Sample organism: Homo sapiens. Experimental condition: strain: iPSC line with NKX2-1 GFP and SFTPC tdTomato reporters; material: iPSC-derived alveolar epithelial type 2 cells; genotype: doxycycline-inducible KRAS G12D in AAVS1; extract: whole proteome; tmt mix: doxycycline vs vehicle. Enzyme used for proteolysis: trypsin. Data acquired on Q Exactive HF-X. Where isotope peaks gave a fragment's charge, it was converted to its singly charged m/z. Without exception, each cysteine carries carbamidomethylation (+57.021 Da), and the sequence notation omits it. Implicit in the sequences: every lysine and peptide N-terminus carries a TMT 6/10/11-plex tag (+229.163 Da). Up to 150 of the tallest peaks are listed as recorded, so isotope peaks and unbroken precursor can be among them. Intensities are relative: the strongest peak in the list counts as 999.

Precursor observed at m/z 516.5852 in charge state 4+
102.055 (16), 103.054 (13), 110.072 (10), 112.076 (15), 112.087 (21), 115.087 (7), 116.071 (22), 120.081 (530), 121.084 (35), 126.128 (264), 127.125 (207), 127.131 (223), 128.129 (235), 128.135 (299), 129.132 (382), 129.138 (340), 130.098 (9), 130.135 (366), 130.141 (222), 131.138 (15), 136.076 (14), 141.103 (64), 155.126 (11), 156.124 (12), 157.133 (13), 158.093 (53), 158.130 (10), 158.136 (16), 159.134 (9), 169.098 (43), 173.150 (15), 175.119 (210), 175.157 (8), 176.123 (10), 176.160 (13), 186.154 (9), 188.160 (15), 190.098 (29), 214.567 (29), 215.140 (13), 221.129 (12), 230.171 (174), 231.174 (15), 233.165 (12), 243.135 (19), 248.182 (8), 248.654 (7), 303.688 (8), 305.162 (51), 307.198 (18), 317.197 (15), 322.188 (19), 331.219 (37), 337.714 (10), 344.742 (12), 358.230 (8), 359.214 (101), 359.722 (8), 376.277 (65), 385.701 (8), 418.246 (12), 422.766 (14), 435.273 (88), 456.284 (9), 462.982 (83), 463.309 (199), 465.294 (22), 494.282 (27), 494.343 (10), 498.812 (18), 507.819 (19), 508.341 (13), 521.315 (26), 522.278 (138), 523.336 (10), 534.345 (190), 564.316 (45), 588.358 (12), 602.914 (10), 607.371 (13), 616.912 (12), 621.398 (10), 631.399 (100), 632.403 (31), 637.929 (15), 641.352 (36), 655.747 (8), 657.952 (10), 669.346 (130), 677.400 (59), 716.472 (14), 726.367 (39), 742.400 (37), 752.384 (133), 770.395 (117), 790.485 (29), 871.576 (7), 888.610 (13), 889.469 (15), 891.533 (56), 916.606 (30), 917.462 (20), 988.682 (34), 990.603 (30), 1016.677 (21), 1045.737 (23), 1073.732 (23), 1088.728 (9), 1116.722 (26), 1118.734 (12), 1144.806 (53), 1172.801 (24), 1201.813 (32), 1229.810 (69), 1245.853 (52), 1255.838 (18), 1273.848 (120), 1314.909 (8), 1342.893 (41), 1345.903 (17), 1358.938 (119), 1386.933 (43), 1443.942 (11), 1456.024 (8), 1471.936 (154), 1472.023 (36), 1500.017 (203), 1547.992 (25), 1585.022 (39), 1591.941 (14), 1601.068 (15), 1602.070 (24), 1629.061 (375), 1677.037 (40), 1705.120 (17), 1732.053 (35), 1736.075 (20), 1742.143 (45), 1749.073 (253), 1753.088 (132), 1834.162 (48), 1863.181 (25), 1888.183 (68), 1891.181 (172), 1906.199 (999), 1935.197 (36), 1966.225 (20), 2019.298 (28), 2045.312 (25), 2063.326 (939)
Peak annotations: 175.119 -> y1, 322.188 -> y2, 435.273 -> y3, 564.316 -> y4, 677.400 -> y5, 790.485 -> y6, 891.533 -> y7, 990.603 -> y8, 1705.120 -> y10, 359.214 -> b1, 716.472 -> b2, 1073.732 -> b3, 1172.801 -> b4, 1273.848 -> b5, 1386.933 -> b6, 462.982 -> b6+++, 1500.017 -> b7, 1629.061 -> b8, 1742.143 -> b9, 871.576 -> b9++, 158.093 -> y1-NH3, 305.162 -> y2-NH3, 418.246 -> y3-NH3, 1255.838 -> b5-H2O, 331.219 -> a1, 1045.737 -> a3, 1144.806 -> a4, 1245.853 -> a5, 1358.938 -> a6, 1472.023 -> a7, 1601.068 -> a8, 2063.326 -> precursor, 102.055 -> immonium E, 112.087 -> immonium R-NH3, 120.081 -> immonium F, 230.171 -> whole tag, 126.128 -> reporter ion, 127.125 -> reporter ion, 127.131 -> reporter ion, 128.129 -> reporter ion, 128.135 -> reporter ion, 129.132 -> reporter ion, 129.138 -> reporter ion, 130.135 -> reporter ion, 130.141 -> reporter ion, 131.138 -> reporter ion, 121.084 -> immonium F 13C, 176.123 -> y1 13C, 231.174 -> whole tag 13C, 1602.070 -> a8 13C
Plausible peptides:
1. EKKVTILELFR - 99%
Mods: only the fixed ones
Mass error: -0.3 ppm
Cleavages seen: 10 of 10
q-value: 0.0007